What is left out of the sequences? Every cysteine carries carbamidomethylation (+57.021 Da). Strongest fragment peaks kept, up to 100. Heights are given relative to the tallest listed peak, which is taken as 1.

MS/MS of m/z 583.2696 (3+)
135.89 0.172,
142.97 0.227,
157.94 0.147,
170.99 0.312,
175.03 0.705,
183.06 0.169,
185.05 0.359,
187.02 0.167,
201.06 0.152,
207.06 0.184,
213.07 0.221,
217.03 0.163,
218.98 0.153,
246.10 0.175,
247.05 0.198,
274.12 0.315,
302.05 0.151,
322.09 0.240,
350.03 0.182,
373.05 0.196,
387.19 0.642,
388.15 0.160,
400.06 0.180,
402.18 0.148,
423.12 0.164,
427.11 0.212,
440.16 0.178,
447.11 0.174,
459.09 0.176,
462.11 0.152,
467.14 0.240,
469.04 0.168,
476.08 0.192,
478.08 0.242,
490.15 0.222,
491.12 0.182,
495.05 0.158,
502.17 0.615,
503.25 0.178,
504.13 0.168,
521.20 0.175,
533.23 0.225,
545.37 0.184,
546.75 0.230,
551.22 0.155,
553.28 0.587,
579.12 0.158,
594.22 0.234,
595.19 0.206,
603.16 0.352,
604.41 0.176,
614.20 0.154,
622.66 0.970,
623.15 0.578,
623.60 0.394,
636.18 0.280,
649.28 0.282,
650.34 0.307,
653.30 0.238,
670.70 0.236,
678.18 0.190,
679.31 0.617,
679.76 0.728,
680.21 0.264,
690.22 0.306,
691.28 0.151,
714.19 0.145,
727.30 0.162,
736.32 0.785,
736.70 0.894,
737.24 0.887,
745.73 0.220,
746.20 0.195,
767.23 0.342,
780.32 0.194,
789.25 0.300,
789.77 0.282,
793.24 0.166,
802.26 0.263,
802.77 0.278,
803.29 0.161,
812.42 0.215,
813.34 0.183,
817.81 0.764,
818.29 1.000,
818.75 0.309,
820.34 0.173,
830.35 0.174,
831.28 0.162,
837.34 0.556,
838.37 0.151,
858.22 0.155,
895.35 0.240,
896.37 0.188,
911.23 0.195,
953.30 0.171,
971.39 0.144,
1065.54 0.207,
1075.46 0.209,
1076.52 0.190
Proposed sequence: GSMDLGVNDTSFDLVR with a sodium ion in place of a proton (+21.982 Da); the site is not settled - 90%
Fragment ions: 175.03: y1 +R, 274.12: y2 +V, 387.19: y3 +L, 502.17: y4 +D, 649.28: y5 +F, 736.32: y6 +S, 837.34: y7 +T, 594.22: y10²⁺ +VND[Cation:Na], 622.66: y11²⁺ +G, 679.76: y12²⁺ +L, 736.70: y13²⁺ +D, 802.77: y14²⁺ +M, 911.23: b9, 820.34: y7-NH3, 373.05: b4-H2O, 388.15: y3 iso1, 503.25: y4 iso1, 838.37: y7 iso1

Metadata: Material from Trichodesmium erythraeum IMS101 was analysed. For digestion, trypsin was used. The mass spectrometer was Orbitrap Fusion. Expect fragment mass errors of up to 0.5 m/z.